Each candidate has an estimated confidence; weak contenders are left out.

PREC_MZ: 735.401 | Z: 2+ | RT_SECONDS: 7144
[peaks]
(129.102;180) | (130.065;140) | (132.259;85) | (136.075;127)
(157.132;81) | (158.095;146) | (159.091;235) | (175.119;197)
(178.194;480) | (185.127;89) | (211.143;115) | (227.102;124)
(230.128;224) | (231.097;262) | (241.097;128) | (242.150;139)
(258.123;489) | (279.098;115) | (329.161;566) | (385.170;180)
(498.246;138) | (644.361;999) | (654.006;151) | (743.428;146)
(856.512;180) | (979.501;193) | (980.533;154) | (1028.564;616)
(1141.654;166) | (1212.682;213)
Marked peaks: {"y6": 644.361, "y7": 743.428, "y8": 856.512, "y10": 1028.564, "y11": 1141.654, "y12": 1212.682, "b2": 258.123, "b3": 329.161, "y1-H2O": 129.102, "a2": 230.128, "internal AL-CO": 157.132, "internal AL": 185.127, "internal ALG": 242.150, "internal PSAE": 385.170, "immonium W": 159.091}
Top candidate: WAALGDLVPSAELK
Confidence in the match: highly likely, 90%
Modified residues: none
Intensity explained: 64%
Cleavages seen: 6 of 13
Protein match: TBC1 domain family member 2A (TBC1D2, Q9BYX2)
Position in protein: 606-619
Observed mass: 1468.787 Da
Residues the ladder does not order: W1-A2, G5-D6, P9-K14

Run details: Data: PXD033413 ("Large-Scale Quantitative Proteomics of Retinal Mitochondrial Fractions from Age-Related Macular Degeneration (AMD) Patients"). The sample under study is from Homo sapiens. Sample conditions: material: retinal pigment epithelium, organelle-enriched fraction; clinical group: early AMD (Minnesota Grading System stage 2). Proteolysis: trypsin. The spectra were recorded on Orbitrap Fusion Lumos.